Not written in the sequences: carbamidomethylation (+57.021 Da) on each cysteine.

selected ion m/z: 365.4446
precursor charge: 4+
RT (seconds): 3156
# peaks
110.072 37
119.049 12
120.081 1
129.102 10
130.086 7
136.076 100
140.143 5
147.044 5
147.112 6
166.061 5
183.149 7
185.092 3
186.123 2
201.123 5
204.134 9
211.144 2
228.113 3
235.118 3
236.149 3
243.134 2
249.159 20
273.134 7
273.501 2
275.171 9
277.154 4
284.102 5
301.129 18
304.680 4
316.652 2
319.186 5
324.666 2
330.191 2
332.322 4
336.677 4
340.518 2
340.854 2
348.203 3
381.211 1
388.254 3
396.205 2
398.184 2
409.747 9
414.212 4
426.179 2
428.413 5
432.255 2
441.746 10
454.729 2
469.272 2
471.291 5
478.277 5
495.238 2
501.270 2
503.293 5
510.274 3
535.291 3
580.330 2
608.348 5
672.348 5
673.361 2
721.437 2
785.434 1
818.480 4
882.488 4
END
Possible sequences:
1. YLYHPLHM[+15.9949]IAGK, very high
Mods: oxidation on M8
Molecular formula: C69H103N17O16S
Calculated mass: 1457.7489 Da
Precursor error: +0.2 ppm
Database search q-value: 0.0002
Neutral mass: 1457.749 Da
Order not fixed by the main ion series: Y1-L2
Peak assignments: 110.072 is immonium H, 129.102 is y1-H2O, 130.086 is y1-NH3, 136.076 is immonium Y, 147.112 is y1, 183.149 is int. PL-CO, 186.123 is y2-H2O, 204.134 is y2, 211.144 is int. PL, 235.118 is int. HP, 249.159 is a2, 273.134 is int. YH-CO, 275.171 is y3, 277.154 is b2, 301.129 is int. YH, 304.680 is y6-CH4SO(2+), 336.677 is y6(2+), 340.518 is y9(3+), 340.854 is y9(3+)+i, 348.203 is int. HPL, 388.254 is y4, 398.184 is int. YHP, 409.747 is y8-CH4SO(2+), 414.212 is int. LYH, 441.746 is y8(2+), 471.291 is y5-CH4SO, 478.277 is y9-CH4SO(2+), 495.238 is int. PLHM[+15.9949], 510.274 is y9(2+), 535.291 is y5, 608.348 is y6-CH4SO, 672.348 is y6, 721.437 is y7-CH4SO, 785.434 is y7, 882.488 is y8

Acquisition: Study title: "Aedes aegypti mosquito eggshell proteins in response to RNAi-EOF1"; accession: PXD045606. The sample was sourced from Aedes aegypti aegypti. Proteins were proteolysed with trypsin. Spectra from Q Exactive Plus.